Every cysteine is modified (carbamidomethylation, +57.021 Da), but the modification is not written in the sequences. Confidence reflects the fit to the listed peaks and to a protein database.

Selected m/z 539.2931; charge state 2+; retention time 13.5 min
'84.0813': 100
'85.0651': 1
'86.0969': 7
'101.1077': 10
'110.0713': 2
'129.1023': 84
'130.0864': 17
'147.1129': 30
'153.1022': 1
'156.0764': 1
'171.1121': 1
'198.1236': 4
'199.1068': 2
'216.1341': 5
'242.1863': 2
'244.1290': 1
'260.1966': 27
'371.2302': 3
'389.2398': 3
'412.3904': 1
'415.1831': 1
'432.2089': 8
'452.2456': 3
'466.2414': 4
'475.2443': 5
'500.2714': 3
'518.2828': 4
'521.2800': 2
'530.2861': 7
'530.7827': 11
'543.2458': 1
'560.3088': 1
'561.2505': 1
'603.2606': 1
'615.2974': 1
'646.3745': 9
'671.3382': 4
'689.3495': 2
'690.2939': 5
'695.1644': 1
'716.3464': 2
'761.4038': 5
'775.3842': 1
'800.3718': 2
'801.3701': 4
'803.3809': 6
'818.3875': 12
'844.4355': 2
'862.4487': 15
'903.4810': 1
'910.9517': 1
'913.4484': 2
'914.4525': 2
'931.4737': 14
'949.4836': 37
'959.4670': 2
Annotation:
- 84.0813: immonium K-NH3
- 86.0969: immonium L/I
- 101.1077: a1
- 129.1023: y1-H2O
- 130.0864: y1-NH3
- 147.1129: y1
- 198.1236: b2-H2O
- 199.1068: b2-NH3
- 216.1341: b2
- 242.1863: y2-H2O
- 244.1290: DK internal
- 260.1966: y2
- 371.2302: y3-H2O
- 389.2398: y3
- 415.1831: b4-NH3
- 432.2089: b4
- 466.2414: b8^2
- 475.2443: y8^2
- 500.2714: y4-H2O
- 518.2828: y4
- 530.2861: parent-H2O^2
- 530.7827: parent-NH3^2
- 560.3088: b5
- 646.3745: y5
- 671.3382: b6-H2O
- 689.3495: b6
- 761.4038: y6
- 800.3718: b7-H2O
- 801.3701: b7-NH3
- 818.3875: b7
- 844.4355: y7-H2O
- 862.4487: y7
- 903.4810: a8
- 914.4525: b8-NH3
- 931.4737: b8
- 949.4836: y8
Possible sequences:
* KSTDKEEIK (prob. 0.99)
Molecular formula: C45H80N12O18
Monoisotopic mass: 1076.5714 Da
Intensity explained: 92%
Cleavages seen: 8 of 8
Precursor neutral mass: 1076.572 Da

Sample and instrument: Sample species: Homo sapiens. Experimental condition: material: high-grade serous ovarian tumour tissue; clinical group: high-grade serous ovarian cancer. For digestion, trypsin was used. The peptide ions were fragmented by HCD.